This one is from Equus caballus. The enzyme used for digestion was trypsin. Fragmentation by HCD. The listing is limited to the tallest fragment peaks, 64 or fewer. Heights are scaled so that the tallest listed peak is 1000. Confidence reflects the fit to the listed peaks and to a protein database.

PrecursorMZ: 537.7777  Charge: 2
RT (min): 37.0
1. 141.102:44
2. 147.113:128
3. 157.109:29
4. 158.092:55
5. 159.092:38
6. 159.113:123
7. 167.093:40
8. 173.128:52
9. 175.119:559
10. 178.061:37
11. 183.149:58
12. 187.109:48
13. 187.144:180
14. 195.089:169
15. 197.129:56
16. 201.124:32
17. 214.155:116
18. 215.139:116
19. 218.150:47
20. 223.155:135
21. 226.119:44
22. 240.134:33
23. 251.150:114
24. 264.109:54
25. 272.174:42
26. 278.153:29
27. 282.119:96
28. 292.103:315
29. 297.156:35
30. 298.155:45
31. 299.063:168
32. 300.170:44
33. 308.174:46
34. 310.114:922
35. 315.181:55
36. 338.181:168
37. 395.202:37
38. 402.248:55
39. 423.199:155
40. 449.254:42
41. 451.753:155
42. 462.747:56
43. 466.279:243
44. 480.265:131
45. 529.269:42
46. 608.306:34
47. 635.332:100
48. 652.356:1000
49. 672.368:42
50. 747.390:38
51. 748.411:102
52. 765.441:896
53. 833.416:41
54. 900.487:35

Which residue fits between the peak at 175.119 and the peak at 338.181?
For a gap of 163.062, the match is tyrosine (Y), with residue mass 163.063.

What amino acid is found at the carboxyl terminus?
The residue is arginine (R).

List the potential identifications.
DGHLWKYR, secure, 99%

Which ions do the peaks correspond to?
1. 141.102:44 none
2. 147.113:128 none
3. 157.109:29 y1-H2O
4. 158.092:55 y1-NH3
5. 159.092:38 imm(W)
6. 159.113:123 none
7. 167.093:40 internal GH-CO
8. 173.128:52 none
9. 175.119:559 y1
10. 178.061:37 none
11. 183.149:58 none
12. 187.109:48 none
13. 187.144:180 none
14. 195.089:169 internal GH
15. 197.129:56 none
16. 201.124:32 none
17. 214.155:116 none
18. 215.139:116 none
19. 218.150:47 none
20. 223.155:135 internal HL-CO
21. 226.119:44 none
22. 240.134:33 none
23. 251.150:114 internal HL
24. 264.109:54 none
25. 272.174:42 internal LW-CO
26. 278.153:29 none
27. 282.119:96 a3
28. 292.103:315 b3-H2O
29. 297.156:35 none
30. 298.155:45 none
31. 299.063:168 none
32. 300.170:44 internal LW
33. 308.174:46 internal GHL
34. 310.114:922 b3
35. 315.181:55 internal WK
36. 338.181:168 y2
37. 395.202:37 a4
38. 402.248:55 none
39. 423.199:155 b4
40. 449.254:42 y3-NH3
41. 451.753:155 y6²⁺
42. 462.747:56 none
43. 466.279:243 y3
44. 480.265:131 y7²⁺
45. 529.269:42 prec-NH3²⁺
46. 608.306:34 none
47. 635.332:100 y4-NH3
48. 652.356:1000 y4
49. 672.368:42 none
50. 747.390:38 none
51. 748.411:102 y5-NH3
52. 765.441:896 y5
53. 833.416:41 none
54. 900.487:35 none

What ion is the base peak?
Assignment for m/z 652.356: y4, i.e. the last 4 residues (WKYR), charge 1+.

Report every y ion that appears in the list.
y1, y2, y3, y4, y5, y6 and y7.